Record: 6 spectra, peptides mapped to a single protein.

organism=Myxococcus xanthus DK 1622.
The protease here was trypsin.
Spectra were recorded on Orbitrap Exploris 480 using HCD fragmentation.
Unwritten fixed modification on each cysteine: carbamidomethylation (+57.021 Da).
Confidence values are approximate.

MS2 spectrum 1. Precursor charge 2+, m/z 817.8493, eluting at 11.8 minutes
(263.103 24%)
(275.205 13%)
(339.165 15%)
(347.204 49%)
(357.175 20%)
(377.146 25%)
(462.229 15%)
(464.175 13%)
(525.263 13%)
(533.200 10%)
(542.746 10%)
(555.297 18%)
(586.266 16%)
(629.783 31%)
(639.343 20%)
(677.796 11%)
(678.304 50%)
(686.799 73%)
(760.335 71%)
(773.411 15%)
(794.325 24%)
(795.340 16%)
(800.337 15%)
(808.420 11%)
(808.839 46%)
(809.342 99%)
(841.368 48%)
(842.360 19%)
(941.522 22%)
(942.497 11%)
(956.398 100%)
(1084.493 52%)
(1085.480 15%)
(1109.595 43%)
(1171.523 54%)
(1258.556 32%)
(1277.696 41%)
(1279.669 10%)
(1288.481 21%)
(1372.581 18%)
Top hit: DFNSSKDYSEDTAR
ID confidence: very strong
Explained peaks:
- 956.40: y8
- 809.34: precursor-NH3^2+
- 686.80: y12^2+
- 760.34: y13^2+
- 1171.52: y10
- 1084.49: y9
- 678.30: y6
- 347.20: y3
- 841.37: y7
- 808.84: precursor-H2O^2+
- 1258.56: y11
- 629.78: y11^2+
- 377.15: b3
- 263.10: b2
- 794.33: b7
- 1288.48: b11
- 1372.58: y12
- 586.27: y10^2+
- 462.23: y4
- 464.18: b4
- 677.80: y12-H2O^2+
- 533.20: b5-H2O
- 542.75: y9^2+

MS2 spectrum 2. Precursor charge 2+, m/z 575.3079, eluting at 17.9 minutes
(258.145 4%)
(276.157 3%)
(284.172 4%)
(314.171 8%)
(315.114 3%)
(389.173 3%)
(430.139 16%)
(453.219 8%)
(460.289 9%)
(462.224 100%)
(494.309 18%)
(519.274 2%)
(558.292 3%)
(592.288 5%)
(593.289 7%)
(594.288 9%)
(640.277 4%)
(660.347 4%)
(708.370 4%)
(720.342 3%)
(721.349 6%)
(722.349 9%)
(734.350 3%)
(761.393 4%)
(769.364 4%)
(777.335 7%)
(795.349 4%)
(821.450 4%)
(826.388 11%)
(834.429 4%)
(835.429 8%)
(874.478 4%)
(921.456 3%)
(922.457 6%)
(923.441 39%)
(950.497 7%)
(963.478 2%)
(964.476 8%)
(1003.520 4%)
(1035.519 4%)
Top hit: LLPGCDPLHK
ID confidence: very strong
Explained peaks:
- 462.22: y8^2+
- 923.44: y8
- 494.31: y4
- 430.14: int(PGCD)
- 826.39: y7
- 453.22: y8-H2O^2+
- 284.17: y2
- 769.36: y6
- 640.28: int(PGCDPL)
- 315.11: int(PGC)

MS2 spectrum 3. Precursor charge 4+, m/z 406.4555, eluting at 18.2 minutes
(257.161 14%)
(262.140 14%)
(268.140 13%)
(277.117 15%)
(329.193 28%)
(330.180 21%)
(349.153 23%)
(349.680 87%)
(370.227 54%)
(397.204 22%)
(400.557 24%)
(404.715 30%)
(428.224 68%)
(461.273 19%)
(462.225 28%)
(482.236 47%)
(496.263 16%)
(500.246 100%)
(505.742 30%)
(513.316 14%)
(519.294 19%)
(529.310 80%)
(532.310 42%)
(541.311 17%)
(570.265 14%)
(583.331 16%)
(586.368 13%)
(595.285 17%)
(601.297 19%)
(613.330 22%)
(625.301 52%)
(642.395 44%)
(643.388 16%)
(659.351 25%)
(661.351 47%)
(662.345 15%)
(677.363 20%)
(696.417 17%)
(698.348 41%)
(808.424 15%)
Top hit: ERVDLSDFEAAKDK
ID confidence: very strong
Explained peaks:
- 500.25: b4
- 661.35: y6
- 482.24: b4-H2O
- 532.31: y5
- 404.72: y7^2+
- 505.74: y9^2+
- 462.23: y8^2+
- 613.33: b5
- 461.27: y4
- 808.42: y7
- 262.14: y2
- 268.14: b2-H2O

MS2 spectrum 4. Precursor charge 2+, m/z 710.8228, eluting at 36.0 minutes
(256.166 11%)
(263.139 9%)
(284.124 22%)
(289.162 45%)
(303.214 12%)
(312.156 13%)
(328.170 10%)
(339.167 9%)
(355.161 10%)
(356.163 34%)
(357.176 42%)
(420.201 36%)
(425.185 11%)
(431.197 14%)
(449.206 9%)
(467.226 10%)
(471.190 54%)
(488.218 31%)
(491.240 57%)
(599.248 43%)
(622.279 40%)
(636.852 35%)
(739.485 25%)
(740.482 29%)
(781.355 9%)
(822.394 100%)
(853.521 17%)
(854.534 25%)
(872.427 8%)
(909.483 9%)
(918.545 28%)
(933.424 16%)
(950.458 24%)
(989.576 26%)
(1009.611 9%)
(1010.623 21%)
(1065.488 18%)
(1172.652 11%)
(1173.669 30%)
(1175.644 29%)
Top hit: (-17.03)-QMLDQISMAMGGR
ID confidence: very strong
Explained peaks:
- 822.39: y8
- 491.24: y5
- 471.19: b4
- 289.16: y3
- 599.25: b5
- 357.18: int(LDQ)
- 622.28: y6
- 420.20: y4
- 356.16: b3
- 488.22: int(MLDQ)
- 950.46: y9
- 1065.49: y10
- 933.42: y9-NH3
- 355.16: y7^2+
- 328.17: a3
- 781.36: b7-H2O
Probably mixed in: FVYGVNPVLAALR, 2+, precursor 709.91. Ions: b4 467.23, y7 739.49, y8 853.52, y10 1009.61

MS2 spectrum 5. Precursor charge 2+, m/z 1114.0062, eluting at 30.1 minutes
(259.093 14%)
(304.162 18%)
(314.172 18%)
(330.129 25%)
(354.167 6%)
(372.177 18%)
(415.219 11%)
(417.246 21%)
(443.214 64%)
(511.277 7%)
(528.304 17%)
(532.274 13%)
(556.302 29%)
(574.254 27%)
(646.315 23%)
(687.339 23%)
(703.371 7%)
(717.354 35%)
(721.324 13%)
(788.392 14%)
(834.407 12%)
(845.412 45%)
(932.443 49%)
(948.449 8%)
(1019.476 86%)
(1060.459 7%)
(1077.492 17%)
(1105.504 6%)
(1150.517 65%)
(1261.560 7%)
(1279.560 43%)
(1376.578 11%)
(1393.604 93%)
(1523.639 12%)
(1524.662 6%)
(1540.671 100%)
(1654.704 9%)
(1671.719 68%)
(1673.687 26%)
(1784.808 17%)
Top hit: IAEELMFNEMSSGAANDIER
ID confidence: very strong
Explained peaks:
- 1540.67: y14
- 1393.60: y13
- 1019.48: y10
- 1671.72: y15
- 1150.52: y11
- 443.21: b4
- 932.44: y9
- 845.41: y8
- 1279.56: y12
- 717.35: y6
- 556.30: b5
- 330.13: int(AEE)
- 687.34: b6
- 646.32: y5
- 417.25: y3
- 314.17: b3
- 304.16: y2
- 372.18: int(EEL)
- 528.30: a5
- 1077.49: b9
- 1784.81: y16
- 259.09: int(EE)
- 788.39: y7
- 532.27: y4
- 834.41: b7
- 1523.64: y14-NH3
- 1376.58: y13-NH3
- 415.22: a4
- 948.45: b8
- 1261.56: y12-H2O
- 1060.46: b9-NH3
- 354.17: int(EEL-H2O)

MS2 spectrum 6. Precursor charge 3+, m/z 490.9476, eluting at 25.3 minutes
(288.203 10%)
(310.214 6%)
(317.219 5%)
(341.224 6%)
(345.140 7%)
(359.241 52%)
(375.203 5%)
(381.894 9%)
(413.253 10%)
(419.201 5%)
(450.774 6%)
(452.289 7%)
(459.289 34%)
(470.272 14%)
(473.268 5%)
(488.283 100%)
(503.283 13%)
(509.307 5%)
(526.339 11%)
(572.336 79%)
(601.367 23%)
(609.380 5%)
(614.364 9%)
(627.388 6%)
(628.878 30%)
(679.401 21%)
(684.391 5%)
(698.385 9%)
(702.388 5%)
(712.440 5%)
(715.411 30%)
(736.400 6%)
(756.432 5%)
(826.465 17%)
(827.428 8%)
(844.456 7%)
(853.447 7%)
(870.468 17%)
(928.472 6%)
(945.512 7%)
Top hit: GKNLLTENIEALR
ID confidence: very strong
Explained peaks:
- 488.28: y4
- 359.24: y3
- 715.41: y6
- 601.37: y5
- 870.47: b8
- 470.27: y4-H2O
- 526.34: b5
- 413.25: b4
- 288.20: y2
- 698.39: y6-NH3
- 827.43: y7-NH3
- 853.45: b8-NH3
- 345.14: int(TEN)
- 945.51: y8
- 844.46: y7
- 627.39: b6
- 928.47: y8-NH3
- 756.43: b7
- 609.38: b6-H2O
- 509.31: b5-NH3

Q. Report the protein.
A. ATP-dependent zinc metalloprotease FtsH (ftsH, Q1D491).

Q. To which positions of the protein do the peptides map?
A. ERVDLSDFEAAKDK (381-394), LLPGCDPLHK (427-436), QMLDQISMAMGGR (464-476), IAEELMFNEMSSGAANDIER (477-496), DFNSSKDYSEDTAR (531-544), GKNLLTENIEALR (561-573).

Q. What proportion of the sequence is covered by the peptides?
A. The peptides include 84 of the 638 residues of the protein (13%).